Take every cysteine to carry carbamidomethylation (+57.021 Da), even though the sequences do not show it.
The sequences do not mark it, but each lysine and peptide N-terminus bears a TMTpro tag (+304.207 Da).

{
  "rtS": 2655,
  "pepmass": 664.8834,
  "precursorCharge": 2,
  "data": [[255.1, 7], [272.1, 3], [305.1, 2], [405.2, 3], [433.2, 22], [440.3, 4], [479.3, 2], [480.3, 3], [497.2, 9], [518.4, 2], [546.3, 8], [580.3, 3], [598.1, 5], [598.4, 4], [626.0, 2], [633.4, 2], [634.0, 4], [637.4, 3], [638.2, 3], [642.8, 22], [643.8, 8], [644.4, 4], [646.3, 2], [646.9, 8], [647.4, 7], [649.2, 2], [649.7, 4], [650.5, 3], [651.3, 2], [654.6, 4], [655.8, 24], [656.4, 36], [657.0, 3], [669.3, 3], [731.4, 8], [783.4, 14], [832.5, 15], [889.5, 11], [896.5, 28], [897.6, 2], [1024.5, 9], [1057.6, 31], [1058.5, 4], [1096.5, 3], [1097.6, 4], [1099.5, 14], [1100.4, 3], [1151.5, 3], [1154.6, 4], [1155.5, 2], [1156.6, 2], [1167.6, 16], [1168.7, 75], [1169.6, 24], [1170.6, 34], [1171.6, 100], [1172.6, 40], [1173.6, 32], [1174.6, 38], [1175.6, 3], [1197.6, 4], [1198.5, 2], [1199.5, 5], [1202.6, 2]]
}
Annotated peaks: y2-NH3 (255.1); y2 (272.1); a1 (405.2); b1 (433.2); y4 (440.3); y5-H2O (479.3); y5-NH3 (480.3); y5 (497.2); a2 (518.4); b2 (546.3); y6-H2O (580.3); y6 (598.4); precursor-H2O 2+ (655.8); y7 (669.3); b4 (731.4); y8 (783.4); b5 (832.5); b6 (889.5); y9 (896.5); y9 isotope (897.6); b8 (1057.6); b8 isotope (1058.5); b9 (1154.6); b9 isotope (1155.5)
Proposed peptide: QLNATGPAPR (confidence 99%)
Modified residues: only the fixed ones
Molecular formula: C51[13C]7H98N16[15N]2O17
Matched intensity: 29%
Cleavages seen: 8 of 9
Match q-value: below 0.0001
From protein: Putative secreted protein (KY5_2393, A0A291Q6R1)
Protein positions: 385-394
Species: Streptomyces formicae
Measured neutral mass: 1327.752 Da
Order not shown by the fragments: P7-A8

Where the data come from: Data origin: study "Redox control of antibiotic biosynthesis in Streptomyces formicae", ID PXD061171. This sample is of Streptomyces formicae origin. Conditions of this sample: material: whole-cell biomass; medium: SFM agar; time: 5 days growth. Protein digestion was performed with trypsin. MS/MS on Orbitrap Eclipse, fragmentation by CID. Fragment m/z values are accurate only to about 0.5.